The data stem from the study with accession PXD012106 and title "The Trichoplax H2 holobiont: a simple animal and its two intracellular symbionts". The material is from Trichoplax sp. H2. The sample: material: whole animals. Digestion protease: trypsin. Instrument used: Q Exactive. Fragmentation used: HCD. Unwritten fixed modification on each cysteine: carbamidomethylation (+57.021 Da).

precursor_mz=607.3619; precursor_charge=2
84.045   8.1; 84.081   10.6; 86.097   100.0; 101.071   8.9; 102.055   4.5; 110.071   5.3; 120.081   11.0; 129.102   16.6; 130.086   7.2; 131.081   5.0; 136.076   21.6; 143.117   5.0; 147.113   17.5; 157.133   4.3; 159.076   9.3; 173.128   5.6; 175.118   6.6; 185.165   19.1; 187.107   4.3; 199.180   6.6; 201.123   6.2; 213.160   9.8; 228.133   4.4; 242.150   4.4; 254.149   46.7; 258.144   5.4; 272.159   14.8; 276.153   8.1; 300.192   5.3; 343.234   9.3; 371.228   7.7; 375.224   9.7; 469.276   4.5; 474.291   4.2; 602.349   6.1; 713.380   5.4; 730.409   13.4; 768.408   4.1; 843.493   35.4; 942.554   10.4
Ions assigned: 84.045 = immonium E-H2O | 84.081 = immonium K-NH3 | 86.097 = immonium L/I | 101.071 = immonium Q | 102.055 = immonium E | 129.102 = y1-H2O | 130.086 = y1-NH3 | 131.081 = a2 | 147.113 = y1 | 159.076 = b2 | 173.128 = SL-CO internal | 185.165 = LV-CO internal | 201.123 = SL internal | 213.160 = LV internal | 228.133 = QV internal | 242.150 = LQ internal | 254.149 = b3-H2O | 258.144 = y2-H2O | 272.159 = b3 | 276.153 = y2 | 300.192 = SLV internal | 343.234 = a4 | 371.228 = b4 | 375.224 = y3 | 469.276 = VLQQ internal | 474.291 = y4 | 602.349 = y5 | 713.380 = y6-NH3 | 730.409 = y6 | 843.493 = y7 | 942.554 = y8
Sequence: ASLVLQQVVEK - 99%
Formula: C54H96N14O17
Theoretical neutral mass: 1212.7078 Da
Intensity explained: 86%
Bond coverage: 9 of 10
Protein match: xanthine dehydrogenase (TRIADDRAFT_26553, B3S0Q8)
Position in protein: 955-965
Order not shown by the fragments: A1-S2